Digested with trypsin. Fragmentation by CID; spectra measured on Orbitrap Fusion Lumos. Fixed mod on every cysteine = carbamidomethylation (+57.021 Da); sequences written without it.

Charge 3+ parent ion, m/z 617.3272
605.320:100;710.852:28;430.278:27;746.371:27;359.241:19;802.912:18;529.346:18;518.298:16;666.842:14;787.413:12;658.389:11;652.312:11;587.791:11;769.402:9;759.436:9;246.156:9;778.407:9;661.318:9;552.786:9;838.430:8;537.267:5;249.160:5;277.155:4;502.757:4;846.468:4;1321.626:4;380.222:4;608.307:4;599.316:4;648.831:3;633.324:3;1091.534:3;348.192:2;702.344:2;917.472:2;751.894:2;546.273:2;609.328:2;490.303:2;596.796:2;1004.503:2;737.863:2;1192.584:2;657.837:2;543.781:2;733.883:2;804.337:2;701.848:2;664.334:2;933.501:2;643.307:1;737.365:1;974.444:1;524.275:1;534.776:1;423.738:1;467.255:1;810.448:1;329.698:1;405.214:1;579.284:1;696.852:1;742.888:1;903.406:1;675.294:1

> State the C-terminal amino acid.
That is arginine (R).

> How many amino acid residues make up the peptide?
Peptide length = 18 residues.

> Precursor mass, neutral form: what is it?
Multiplying (m/z − 1.00728) by 3 gives a neutral mass of 1848.960 Da.

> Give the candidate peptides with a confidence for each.
YIAGIDIGNSSTEVALAR
Match confidence: very high, 99%

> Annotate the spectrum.
246.156: y2+
249.160: a2+
277.155: b2+
329.698: y6++
348.192: b3+
359.241: y3+
380.222: y7++
405.214: b4+
423.738: y8++
430.278: y4+
467.255: y9++
490.303: a5+
518.298: b5+
524.275: y10++
529.346: y5+
543.781: y11-H2O++
552.786: y11++
609.328: y12++
633.324: b6+
657.837: y13-H2O++
658.389: y6+
666.842: y13++
742.888: y15-H2O++
751.894: y15++
759.436: y7+
778.407: y16-H2O++
787.413: y16++
846.468: y8+
917.472: b9+
933.501: y9+
1004.503: b10+
1091.534: b11+
1192.584: b12+
1321.626: b13+

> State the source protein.
Propanediol dehydratase-reactivating factor large subunit (pduG, O31043, Salmonella typhimurium), residues 3 to 20 (shared; other genes: 12).

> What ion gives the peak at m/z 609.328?
The ion y12++ accounts for m/z 609.328: the last 12 residues (IGNSSTEVALAR), charge 2+.